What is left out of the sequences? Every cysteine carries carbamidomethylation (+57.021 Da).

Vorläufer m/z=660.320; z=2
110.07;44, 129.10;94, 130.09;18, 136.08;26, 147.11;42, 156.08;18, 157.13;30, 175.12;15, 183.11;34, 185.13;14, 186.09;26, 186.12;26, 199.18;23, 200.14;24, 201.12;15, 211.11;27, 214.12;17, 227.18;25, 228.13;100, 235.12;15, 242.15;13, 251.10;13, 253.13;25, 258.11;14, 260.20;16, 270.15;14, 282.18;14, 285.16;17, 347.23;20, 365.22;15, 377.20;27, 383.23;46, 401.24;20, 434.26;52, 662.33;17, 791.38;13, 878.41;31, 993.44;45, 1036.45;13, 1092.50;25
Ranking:
* LNVDSEGEVTEK - 0.99
Elemental formula: C54H90N14O24
Monoisotopic mass: 1318.6252 Da
Explained intensity: 43%
Backbone bonds with an ion: 7 of 11
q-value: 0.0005
Neutral mass: 1318.625 Da
Marked peaks:
129.10	y1-H2O+
130.09	y1-NH3+
147.11	y1+
200.14	a2+
211.11	b2-NH3+
228.13	b2+
377.20	y3+
662.33	y6+
791.38	y7+
878.41	y8+
993.44	y9+
1092.50	y10+

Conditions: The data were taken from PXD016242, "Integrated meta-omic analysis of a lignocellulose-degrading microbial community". The sample: organism: SEM1b microbial consortium (Ruminiclostridium thermocellum, Coprothermobacter proteolyticus, Methanothermobacter thermautotrophicus and others); material: cells from culture; medium: spruce cellulose medium; time: 13 h. Protease for the digest: trypsin. The instrument in this experiment was Q Exactive; ions were fragmented by HCD.